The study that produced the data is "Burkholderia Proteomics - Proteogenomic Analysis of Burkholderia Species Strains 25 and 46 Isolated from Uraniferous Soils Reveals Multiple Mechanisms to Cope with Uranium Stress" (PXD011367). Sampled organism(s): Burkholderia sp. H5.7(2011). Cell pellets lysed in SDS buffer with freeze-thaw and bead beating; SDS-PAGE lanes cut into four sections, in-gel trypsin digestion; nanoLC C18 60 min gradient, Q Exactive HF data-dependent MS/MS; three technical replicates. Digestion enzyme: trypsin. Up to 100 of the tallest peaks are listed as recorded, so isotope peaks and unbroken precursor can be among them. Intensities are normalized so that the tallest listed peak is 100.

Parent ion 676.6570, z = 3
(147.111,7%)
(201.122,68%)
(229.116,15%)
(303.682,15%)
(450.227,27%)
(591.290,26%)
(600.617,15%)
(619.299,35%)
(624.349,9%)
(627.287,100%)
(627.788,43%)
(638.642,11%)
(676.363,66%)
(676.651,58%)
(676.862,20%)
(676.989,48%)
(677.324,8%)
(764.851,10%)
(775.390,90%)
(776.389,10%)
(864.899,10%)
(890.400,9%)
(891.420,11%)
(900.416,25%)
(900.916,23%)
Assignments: 450.227 y_4; 775.390 y_7 +PLD; 764.851 y_14^2+; 864.899 y_16^2+ +SL; 900.416 y_17^2+ +A; 600.617 y_17^3+; 229.116 b_2 +DI; 891.420 y_17-H2O^2+; 201.122 a_2; 676.651 prec^3+; 676.989 prec^3+ iso1; 677.324 prec^3+ iso2; 776.389 y_7 iso1; 900.916 y_17^2+ iso1
Possible sequences:
1. DIASLGIYPAVDPLDSTSR with a calcium ion in place of two protons (+37.947 Da); the site is not settled: 40%
Observed mass: 2026.949 Da